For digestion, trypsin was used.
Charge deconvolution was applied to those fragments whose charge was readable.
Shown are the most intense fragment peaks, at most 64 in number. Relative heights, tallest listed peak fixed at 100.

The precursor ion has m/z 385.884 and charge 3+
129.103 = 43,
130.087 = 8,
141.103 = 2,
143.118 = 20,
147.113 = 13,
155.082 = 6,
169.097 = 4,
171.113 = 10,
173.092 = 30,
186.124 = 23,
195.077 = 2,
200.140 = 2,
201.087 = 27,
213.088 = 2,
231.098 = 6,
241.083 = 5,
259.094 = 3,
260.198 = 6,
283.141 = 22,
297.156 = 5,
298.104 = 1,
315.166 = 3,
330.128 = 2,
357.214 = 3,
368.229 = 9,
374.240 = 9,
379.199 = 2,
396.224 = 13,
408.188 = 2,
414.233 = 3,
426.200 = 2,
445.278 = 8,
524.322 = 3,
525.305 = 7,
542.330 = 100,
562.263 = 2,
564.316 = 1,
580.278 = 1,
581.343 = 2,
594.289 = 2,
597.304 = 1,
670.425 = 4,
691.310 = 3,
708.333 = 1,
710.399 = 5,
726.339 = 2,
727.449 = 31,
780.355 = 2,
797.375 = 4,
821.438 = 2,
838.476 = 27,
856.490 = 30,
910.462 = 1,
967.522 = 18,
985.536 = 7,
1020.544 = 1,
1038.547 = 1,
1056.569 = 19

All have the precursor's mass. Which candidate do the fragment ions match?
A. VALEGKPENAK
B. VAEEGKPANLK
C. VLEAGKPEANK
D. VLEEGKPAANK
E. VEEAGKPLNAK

Option B.

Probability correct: 99%
Fragment annotation:
  147.113 y1
  260.198 y2
  374.240 y3
  445.278 y4
  542.330 y5
  670.425 y6
  727.449 y7
  856.490 y8
  985.536 y9
  1056.569 y10
  171.113 b2
  129.103 y1-H2O
  130.087 y1-NH3
  357.214 y3-NH3
  525.305 y5-NH3
  838.476 y8-H2O
  967.522 y9-H2O
  143.118 a2
  141.103 internal PA-CO
  169.097 internal PA
  173.092 internal AE-CO
  186.124 internal GK
  201.087 internal AE
  231.098 internal EE-CO
  241.083 internal EE-H2O
  259.094 internal EE
  283.141 internal PAN
  297.156 internal EGK-H2O
  315.166 internal EGK
  330.128 internal AEE
  396.224 internal PANL